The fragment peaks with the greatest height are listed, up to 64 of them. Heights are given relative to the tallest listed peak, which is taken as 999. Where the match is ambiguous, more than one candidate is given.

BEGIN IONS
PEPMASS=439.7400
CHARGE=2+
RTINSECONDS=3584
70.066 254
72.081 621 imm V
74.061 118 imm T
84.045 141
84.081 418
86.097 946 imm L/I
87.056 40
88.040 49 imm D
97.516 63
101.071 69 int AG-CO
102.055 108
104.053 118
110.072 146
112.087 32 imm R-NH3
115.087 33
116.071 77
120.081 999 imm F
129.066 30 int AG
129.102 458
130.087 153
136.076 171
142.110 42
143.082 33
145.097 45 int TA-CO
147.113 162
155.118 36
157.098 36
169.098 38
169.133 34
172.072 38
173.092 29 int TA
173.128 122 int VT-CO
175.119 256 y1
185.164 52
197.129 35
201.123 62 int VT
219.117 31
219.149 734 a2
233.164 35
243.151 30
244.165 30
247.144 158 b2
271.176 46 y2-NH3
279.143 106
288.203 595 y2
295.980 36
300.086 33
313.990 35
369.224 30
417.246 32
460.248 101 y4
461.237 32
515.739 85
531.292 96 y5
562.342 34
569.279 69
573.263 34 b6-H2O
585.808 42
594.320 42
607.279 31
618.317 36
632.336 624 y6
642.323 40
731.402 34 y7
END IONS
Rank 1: FVTAGDIR, near certain, 99%
Intensity explained: 62% | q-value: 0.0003

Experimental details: Sample source (organism): Arabidopsis thaliana. The sample: material: seedlings; time: 8 days growth, 6 h biotin labelling; medium: liquid medium; extract: streptavidin-purified biotinylated proteins, on-bead trypsin digest. The peptides come from proteins digested with trypsin. The mass spectrometer was Q Exactive Plus.